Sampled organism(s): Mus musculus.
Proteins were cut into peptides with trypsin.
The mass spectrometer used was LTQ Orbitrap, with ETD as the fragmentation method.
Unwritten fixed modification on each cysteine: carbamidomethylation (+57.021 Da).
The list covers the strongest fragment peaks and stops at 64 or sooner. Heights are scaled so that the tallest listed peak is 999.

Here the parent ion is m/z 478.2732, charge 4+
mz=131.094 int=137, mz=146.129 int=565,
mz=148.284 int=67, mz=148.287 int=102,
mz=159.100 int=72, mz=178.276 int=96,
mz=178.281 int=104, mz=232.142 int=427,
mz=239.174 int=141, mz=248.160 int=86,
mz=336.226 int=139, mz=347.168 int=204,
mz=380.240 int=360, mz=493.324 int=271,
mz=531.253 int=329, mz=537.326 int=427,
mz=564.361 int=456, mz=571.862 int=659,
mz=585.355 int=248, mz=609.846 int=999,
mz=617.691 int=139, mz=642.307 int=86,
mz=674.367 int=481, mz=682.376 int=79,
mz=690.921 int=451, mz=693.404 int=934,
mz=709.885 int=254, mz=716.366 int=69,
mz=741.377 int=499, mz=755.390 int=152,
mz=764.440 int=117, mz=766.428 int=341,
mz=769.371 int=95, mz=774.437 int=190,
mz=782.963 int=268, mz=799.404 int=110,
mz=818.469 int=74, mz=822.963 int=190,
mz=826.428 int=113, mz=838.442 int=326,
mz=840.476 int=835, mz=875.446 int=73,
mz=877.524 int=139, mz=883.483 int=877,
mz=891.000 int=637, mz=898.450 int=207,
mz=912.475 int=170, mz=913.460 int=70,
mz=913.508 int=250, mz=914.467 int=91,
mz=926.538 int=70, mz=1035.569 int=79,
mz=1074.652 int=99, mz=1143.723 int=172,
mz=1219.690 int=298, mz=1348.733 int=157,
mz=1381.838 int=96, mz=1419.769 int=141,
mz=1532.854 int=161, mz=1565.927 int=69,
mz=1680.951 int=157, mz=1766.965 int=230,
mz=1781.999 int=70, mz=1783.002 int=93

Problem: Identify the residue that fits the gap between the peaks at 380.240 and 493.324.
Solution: Delta = 113.084; match: leucine or isoleucine (L/I) (residue mass 113.084).

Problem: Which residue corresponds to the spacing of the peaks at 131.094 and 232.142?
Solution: The separation is 101.048, consistent with threonine (T) at residue mass 101.048.

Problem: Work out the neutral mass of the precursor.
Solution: 1909.064 Da, the result of (m/z minus 1.00728) times 4.

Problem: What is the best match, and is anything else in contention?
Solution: KHPLAEALVPIPPSPDTK (confidence 99%)

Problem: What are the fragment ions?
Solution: {"131.09": "z1", "146.13": "c1", "232.14": "z2", "248.16": "y2", "347.17": "z3", "380.24": "c3", "493.32": "c4", "531.25": "z5", "537.33": "c10(2+)", "564.36": "c5", "609.85": "z12(2+)", "674.37": "z13(2+)", "690.92": "c13(2+)", "693.40": "c6", "709.89": "z14(2+)", "741.38": "y7", "764.44": "c7", "766.43": "z15(2+)", "782.96": "c15(2+)", "838.44": "z8", "840.48": "c16(2+)", "877.52": "c8", "883.48": "z17(2+)", "891.00": "c17(2+)", "1035.57": "z10+H", "1219.69": "z12+H", "1348.73": "z13+H", "1419.77": "z14+H", "1532.85": "z15+H", "1766.97": "z17+H"}

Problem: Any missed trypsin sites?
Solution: 1; cleavage was missed after K1.

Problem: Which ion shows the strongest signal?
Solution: The identity of the m/z 609.846 peak is z12(2+): the last 12 residues (ALVPIPPSPDTK), charge 2+.

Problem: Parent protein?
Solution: Serine/threonine-protein kinase STK11 (Stk11, Q9WTK7), residues 312 to 329 (other genes whose proteins hold it: 1).